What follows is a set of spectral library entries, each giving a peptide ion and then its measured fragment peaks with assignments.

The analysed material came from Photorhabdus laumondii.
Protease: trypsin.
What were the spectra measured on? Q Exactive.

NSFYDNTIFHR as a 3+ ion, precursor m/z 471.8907
98.024; 0.046,
110.072; 0.045 "imm. H",
115.051; 0.085,
120.081; 0.735 "imm. F",
129.066; 0.109,
129.103; 0.044,
130.065; 0.065,
136.076; 0.696 "imm. Y",
156.077; 0.078,
157.061; 0.207,
174.088; 0.354 "a2",
175.119; 0.349 "y1",
184.072; 0.046 "b2-H2O",
187.145; 0.040,
201.124; 0.050,
202.083; 0.198 "b2",
207.113; 0.273 "int(SF-CO)",
216.098; 0.047 "int(NT)",
217.097; 0.069 "int(SF-H2O)",
229.119; 0.032,
230.077; 0.041 "int(DN)",
230.127; 0.065 "y3(2+)",
233.092; 0.034,
235.108; 0.098 "int(SF)",
244.166; 0.116,
245.093; 0.186,
251.103; 0.057 "int(YD-CO)",
273.087; 0.092,
279.098; 0.087 "int(YD)",
283.144; 0.200,
285.089; 0.043,
285.137; 0.049 "int(FH)",
287.103; 0.068,
304.128; 0.054,
312.178; 0.280 "y2",
328.187; 0.048 "y5-H2O(2+)",
331.139; 0.054 "b3-H2O",
337.194; 0.037 "y5(2+)",
349.151; 0.091 "b3",
385.701; 0.055 "y6-NH3(2+)",
393.141; 0.033 "int(YDN)",
394.215; 0.082 "y6(2+)",
442.219; 0.045 "y3-NH3",
442.722; 0.056 "y7-H2O(2+)",
443.218; 0.073 "y7-NH3(2+)",
451.727; 0.151 "y7(2+)",
459.247; 1.000 "y3",
476.177; 0.039,
494.187; 0.045 "int(YDNT)",
524.254; 0.064 "y8-H2O(2+)",
524.750; 0.103 "y8-NH3(2+)",
533.260; 0.310 "y8(2+)",
572.331; 0.383 "y4",
589.267; 0.036,
606.793; 0.045 "y9(2+)",
673.380; 0.182 "y5",
770.399; 0.046 "y6-NH3",
787.421; 0.211 "y6",
884.438; 0.043 "y7-H2O",
885.423; 0.071 "y7-NH3",
902.448; 0.313 "y7",
942.534; 0.042,
1065.513; 0.123 "y8",
1075.493; 0.058
Confidence: 0.99

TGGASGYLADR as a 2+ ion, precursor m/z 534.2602
74.061; 0.468 "a1",
84.045; 0.062,
84.081; 0.144,
86.097; 0.121 "imm. L/I",
101.071; 0.113 "int(GA-CO)",
102.055; 0.051,
110.072; 0.112,
113.071; 0.043,
129.066; 0.104 "int(GA)",
129.103; 0.621,
130.087; 0.078,
131.082; 0.304 "a2",
136.076; 0.158 "imm. Y",
141.066; 0.067 "b2-H2O",
141.102; 0.046,
143.082; 0.044,
145.097; 0.118,
147.113; 0.144,
157.097; 0.221,
159.077; 0.633 "b2",
169.097; 0.123,
169.134; 0.101,
171.077; 0.067,
173.092; 0.173,
175.119; 0.362 "y1",
183.113; 0.045,
186.088; 0.069 "int(GGA)",
198.087; 0.107 "b3-H2O",
216.098; 1.000 "b3",
218.150; 0.042,
222.124; 0.043,
228.134; 0.136,
231.097; 0.048,
240.134; 0.149,
244.130; 0.127,
255.109; 0.043,
259.140; 0.215 "a4",
268.166; 0.087,
269.125; 0.050 "b4-H2O",
273.119; 0.061 "y2-NH3",
287.135; 0.168 "b4",
290.145; 0.064 "y2",
294.148; 0.047,
301.188; 0.042,
308.124; 0.041 "int(SGY)",
356.155; 0.043 "b5-H2O",
361.183; 0.202 "y3",
413.178; 0.039 "b6-H2O",
446.220; 0.052 "y9-H2O(2+)",
474.268; 0.289 "y4",
474.731; 0.043 "y10-H2O(2+)",
525.255; 0.065 "prec-H2O(2+)",
537.766; 0.042,
587.302; 0.044,
637.332; 0.192 "y5",
671.342; 0.055,
694.352; 0.562 "y6",
752.348; 0.050,
763.373; 0.041 "y7-H2O",
781.384; 0.874 "y7",
852.421; 0.175 "y8",
909.443; 0.342 "y9",
961.451; 0.055,
966.464; 0.185 "y10"
Confidence: 0.99